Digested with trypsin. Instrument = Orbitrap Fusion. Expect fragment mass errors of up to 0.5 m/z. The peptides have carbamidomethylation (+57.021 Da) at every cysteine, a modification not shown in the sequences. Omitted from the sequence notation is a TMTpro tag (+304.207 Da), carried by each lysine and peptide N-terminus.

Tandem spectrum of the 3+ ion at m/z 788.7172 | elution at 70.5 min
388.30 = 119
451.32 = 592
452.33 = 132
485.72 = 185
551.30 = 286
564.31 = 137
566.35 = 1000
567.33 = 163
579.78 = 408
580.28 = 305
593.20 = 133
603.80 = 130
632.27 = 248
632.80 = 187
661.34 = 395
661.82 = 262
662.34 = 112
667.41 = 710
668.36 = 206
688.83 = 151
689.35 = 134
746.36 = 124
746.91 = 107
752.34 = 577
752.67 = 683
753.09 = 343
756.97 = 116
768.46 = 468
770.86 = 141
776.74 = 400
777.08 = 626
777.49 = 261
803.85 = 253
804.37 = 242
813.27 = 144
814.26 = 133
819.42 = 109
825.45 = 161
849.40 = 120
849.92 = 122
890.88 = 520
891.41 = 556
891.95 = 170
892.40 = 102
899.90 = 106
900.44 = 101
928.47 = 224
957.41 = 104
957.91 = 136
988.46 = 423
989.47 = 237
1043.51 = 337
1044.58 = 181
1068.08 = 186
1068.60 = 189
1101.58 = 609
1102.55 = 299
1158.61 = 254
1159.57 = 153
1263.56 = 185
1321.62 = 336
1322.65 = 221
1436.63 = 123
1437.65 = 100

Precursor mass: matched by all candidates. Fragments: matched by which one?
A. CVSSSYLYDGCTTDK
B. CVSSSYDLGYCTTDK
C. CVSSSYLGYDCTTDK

Chosen: C (CVSSSYLGYDCTTDK). b and y ions that find a matching peak: 16 for A, 13 for B and 20 for C.

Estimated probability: 99%
Assignments:
566.35 y_2
667.41 y_3
1101.58 b_7
451.32 y_1
890.88 b_13-H2O++
768.46 y_4
988.46 b_6
579.78 b_8++
661.34 b_9++
1043.51 y_6
1321.62 b_9
1102.55 b_7 isotope
551.30 b_7++
1158.61 b_8
632.27 y_8++
989.47 b_6 isotope
928.47 y_5
1322.65 b_9 isotope
668.36 y_3 isotope
1263.56 y_8
1044.58 y_6 isotope
567.33 y_2 isotope
825.45 b_5
1159.57 b_8 isotope
688.83 y_9++
770.86 y_10++
564.31 b_2
957.91 b_14++
452.33 y_1 isotope
603.80 y_7++
1436.63 b_10
849.40 b_12++
899.90 b_13++
1437.65 b_10 isotope